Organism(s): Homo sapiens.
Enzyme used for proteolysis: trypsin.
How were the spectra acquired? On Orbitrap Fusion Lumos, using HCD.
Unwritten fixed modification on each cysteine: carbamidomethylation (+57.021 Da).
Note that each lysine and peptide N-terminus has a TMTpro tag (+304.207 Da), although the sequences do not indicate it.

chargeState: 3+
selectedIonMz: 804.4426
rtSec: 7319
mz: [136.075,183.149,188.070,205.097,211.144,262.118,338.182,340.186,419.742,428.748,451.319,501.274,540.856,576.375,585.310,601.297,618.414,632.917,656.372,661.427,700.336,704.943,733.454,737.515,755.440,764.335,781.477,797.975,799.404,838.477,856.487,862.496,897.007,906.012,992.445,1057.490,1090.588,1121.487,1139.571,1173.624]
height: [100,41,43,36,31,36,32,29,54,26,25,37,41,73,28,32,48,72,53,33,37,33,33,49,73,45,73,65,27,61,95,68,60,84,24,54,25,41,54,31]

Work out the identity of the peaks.
205.097: y1 +W
262.118: y2 +G
601.297: y5 +PLE
737.515: b1 +K
540.856: b4(2+) +PFV
576.375: b5(2+) +A
632.917: b6(2+) +L
661.427: b7(2+) +G
704.943: b8(2+) +S
733.454: b9(2+) +G
797.975: b10(2+) +E
862.496: b11(2+) +E
906.012: b12(2+) +S
897.007: b12-18(2+)
340.186: int. PLE

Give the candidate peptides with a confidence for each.
* KPFVALGSGEESPLEGW (0.99)

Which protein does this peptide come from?
tRNA-dihydrouridine(20) synthase [NAD(P)+]-like (DUS2, Q9NX74), residues 477 to 493.

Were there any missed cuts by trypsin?
The peptide contains none.

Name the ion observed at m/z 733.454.
Ion: b9(2+). m/z: 733.454. Corresponds to the first 9 residues (KPFVALGSG), charge 2+.